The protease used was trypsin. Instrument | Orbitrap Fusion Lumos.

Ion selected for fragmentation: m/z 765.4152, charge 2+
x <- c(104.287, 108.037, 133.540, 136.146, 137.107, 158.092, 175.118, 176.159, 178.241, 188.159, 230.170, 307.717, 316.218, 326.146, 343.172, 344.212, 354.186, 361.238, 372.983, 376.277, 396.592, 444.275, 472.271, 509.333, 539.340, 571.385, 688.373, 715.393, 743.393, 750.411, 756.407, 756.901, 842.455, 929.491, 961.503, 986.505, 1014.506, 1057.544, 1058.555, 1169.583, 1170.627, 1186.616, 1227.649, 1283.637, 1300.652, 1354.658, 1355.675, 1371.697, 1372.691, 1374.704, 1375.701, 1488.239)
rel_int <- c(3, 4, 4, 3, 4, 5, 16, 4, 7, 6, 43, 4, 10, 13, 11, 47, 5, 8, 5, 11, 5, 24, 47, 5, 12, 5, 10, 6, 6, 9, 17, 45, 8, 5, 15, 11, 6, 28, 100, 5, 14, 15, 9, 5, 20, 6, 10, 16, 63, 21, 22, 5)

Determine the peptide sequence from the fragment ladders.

Taking the precursor at m/z 765.4152 with its charge of 2+, we get a neutral mass of 1528.816 Da.

y ladder from the C-terminus, baseline water + proton = 19.018:
y1 175.118: +156.100 = R
y? 688.373: +513.255 = an unassigned stretch
y? 961.503: +273.130 = perhaps C(+57.02) + L/I, or S + W (order unknown)
y? 1058.555: +97.052 = P
y? 1186.616: +128.061 = Q
How far from the last y ion to MH+? 343.21 = N with the terminal +229.16

b ions in order from the N-terminus, measured from a proton (1.007):
b1 344.212: +343.205 = N with the terminal +229.16
b2 472.271: +128.059 = Q
b? 743.393: +271.122 = perhaps D + R (order unknown)
b? 842.455: +99.062 = V
b? 929.491: +87.036 = S
b? 986.505: +57.014 = G
b? 1057.544: +71.039 = A
b? 1170.627: +113.083 = L/I
b? 1227.649: +57.022 = G
Subtract the last b ion from the whole peptide (MH+, less water): 284.16 = perhaps Q + R (order unknown)

From b 743.393, y 961.503 and the neutral mass: 174.07 = perhaps S + S
From b 1227.649, y 175.118 and the neutral mass: 128.06 = Q

Together the steps give (+229.16)-NQP[174.07 Da]VSGALGQR, with each open stretch written as its mass. L is written for L/I.

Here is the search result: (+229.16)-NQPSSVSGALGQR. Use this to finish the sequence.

SS accounts for the 174.07 gap (calc. 174.064).
The peptide's calculated mass is 1528.816 Da.

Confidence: 99%
Peak identities: {"158.092": "y1-NH3", "175.118": "y1", "230.170": "whole tag", "316.218": "a1", "343.172": "y3-NH3", "344.212": "b1", "444.275": "a2", "472.271": "b2", "688.373": "y7", "715.393": "a5", "743.393": "b5", "756.407": "prec-H2O++", "756.901": "prec-NH3++", "842.455": "b6", "929.491": "b7", "961.503": "y10", "986.505": "b8", "1057.544": "b9", "1058.555": "y11", "1169.583": "y12-NH3", "1170.627": "b10", "1186.616": "y12", "1227.649": "b11"}